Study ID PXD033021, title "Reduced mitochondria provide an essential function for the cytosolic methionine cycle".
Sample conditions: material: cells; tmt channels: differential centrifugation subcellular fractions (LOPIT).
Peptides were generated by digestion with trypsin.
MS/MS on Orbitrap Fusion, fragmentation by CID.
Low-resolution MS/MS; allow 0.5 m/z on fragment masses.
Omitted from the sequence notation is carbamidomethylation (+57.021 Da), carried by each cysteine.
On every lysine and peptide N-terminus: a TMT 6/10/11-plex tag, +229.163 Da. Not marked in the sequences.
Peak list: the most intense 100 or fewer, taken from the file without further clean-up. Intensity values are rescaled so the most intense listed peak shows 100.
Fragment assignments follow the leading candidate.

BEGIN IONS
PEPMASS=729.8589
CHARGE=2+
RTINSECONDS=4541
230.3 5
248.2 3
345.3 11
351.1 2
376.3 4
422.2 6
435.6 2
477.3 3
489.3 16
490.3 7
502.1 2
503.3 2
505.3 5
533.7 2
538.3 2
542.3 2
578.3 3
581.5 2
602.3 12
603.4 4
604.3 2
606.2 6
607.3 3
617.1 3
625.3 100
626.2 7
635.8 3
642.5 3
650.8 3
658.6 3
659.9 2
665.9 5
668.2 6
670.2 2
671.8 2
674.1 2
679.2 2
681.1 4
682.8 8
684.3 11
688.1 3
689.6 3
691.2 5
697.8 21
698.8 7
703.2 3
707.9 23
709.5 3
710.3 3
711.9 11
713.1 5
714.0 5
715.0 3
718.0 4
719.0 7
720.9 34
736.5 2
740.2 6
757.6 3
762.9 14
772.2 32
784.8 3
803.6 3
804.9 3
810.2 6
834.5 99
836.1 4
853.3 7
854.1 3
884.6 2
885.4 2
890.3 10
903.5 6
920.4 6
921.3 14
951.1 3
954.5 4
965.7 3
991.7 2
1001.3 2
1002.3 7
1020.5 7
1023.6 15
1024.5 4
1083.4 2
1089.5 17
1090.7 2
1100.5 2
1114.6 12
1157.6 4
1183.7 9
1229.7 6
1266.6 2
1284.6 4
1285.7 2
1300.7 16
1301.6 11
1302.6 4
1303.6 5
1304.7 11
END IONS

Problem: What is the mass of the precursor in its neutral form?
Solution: The m/z less the proton mass (1.00728), all multiplied by 2, is 1457.703 Da.

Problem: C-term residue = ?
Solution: Arginine (R).

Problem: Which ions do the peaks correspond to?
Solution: b1 (345.3) | y3-NH3 (422.2) | a2 (477.3) | b2 (505.3) | y4 (538.3) | a3 (578.3) | b3 (606.2) | y5 (625.3) | y5 isotope (626.2) | parent-H2O^2 (720.9) | b5 (834.5) | b6-H2O (903.5) | b6 (921.3) | y8 (954.5) | b7 (1020.5) | y9 (1114.6) | b8 (1183.7) | b9-H2O (1266.6) | b9 (1284.6) | b9 isotope (1285.7)

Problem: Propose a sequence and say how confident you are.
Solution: DCTLDSVYTR
Probability: 99%